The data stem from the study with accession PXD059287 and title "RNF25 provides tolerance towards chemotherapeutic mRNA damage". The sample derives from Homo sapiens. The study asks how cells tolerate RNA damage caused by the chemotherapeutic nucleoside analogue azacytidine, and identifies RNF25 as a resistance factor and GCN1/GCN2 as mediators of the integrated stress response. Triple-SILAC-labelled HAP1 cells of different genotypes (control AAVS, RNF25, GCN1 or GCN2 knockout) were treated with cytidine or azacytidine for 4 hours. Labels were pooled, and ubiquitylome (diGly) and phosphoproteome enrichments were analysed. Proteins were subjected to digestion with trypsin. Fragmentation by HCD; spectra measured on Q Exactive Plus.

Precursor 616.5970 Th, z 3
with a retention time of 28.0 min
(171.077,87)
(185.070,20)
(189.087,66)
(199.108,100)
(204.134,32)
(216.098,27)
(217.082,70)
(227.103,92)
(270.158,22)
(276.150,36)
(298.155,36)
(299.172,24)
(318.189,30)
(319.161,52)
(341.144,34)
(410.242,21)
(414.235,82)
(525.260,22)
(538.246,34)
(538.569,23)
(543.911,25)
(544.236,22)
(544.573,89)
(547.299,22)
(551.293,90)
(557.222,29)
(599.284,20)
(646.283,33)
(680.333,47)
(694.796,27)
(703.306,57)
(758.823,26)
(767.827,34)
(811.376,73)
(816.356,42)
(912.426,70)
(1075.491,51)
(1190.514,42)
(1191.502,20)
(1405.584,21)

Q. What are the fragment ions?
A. [(414.235, "y4"), (551.293, "y5 +H"), (276.150, "y5++"), (680.333, "y6 +E"), (811.376, "y7 +M"), (912.426, "y8 +T"), (1075.491, "y9 +Y"), (538.246, "y9++"), (1190.514, "y10 +D"), (646.283, "y11++ +T"), (1405.584, "y12 +N"), (703.306, "y12++"), (767.827, "y13++ +E"), (816.356, "y14++ +P"), (544.573, "y14+++"), (217.082, "b2 +TD"), (557.222, "b5 +PEN"), (199.108, "y4-NH3++"), (694.796, "y12-NH3++"), (758.823, "y13-H2O++"), (189.087, "a2"), (216.098, "internal NT"), (227.103, "internal PE"), (341.144, "internal PEN")]

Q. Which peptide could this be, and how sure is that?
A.
* TDPENTDYTMEHGATR(+10) | 0.99